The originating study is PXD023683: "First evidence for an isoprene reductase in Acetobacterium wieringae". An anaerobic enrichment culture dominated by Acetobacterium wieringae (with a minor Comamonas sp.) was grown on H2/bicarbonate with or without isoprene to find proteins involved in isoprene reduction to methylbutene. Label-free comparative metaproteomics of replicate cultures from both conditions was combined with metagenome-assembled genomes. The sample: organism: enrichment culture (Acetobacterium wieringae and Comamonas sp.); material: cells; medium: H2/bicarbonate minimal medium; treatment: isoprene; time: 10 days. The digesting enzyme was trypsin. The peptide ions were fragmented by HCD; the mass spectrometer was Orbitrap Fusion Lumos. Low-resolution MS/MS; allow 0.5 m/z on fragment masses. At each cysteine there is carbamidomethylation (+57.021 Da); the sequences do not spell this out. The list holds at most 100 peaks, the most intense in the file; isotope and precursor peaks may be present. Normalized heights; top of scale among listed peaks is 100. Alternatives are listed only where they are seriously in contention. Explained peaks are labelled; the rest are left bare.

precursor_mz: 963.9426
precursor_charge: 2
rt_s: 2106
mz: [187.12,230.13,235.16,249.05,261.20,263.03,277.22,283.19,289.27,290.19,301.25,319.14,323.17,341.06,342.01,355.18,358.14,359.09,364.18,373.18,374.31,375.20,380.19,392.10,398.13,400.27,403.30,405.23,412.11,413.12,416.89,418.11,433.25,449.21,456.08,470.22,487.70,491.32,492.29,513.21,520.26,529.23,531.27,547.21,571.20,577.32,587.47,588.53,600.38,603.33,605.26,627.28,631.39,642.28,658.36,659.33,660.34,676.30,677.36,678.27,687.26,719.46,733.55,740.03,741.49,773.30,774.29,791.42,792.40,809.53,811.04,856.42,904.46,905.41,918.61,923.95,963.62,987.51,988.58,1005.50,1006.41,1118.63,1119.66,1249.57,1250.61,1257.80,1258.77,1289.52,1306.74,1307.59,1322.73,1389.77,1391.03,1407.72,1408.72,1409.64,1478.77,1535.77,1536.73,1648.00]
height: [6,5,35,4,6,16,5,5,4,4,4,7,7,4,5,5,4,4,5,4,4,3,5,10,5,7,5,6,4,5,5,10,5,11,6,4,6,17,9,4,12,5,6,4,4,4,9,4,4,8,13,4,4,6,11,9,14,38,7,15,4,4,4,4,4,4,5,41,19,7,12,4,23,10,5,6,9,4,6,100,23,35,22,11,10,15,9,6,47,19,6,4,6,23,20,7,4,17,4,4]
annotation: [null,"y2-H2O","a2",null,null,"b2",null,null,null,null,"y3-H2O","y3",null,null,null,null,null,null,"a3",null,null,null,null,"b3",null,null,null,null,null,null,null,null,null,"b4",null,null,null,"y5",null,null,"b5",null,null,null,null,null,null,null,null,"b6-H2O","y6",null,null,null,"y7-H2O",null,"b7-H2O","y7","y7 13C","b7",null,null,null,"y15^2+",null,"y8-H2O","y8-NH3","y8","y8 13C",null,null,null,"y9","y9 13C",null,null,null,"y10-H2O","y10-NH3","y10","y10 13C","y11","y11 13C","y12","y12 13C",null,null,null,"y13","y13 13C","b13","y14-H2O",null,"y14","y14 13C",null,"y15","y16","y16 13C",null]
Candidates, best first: {"DFEGATGMITIDANGDATK": 0.99}
PTMs: none; Formula: C80H127N21O32S; Monoisotopic mass: 1925.8677 Da; Matched intensity: 68%; Bond coverage: 14 of 18; Residues the ladder does not order: D1-F2, G15-D16, A17-K19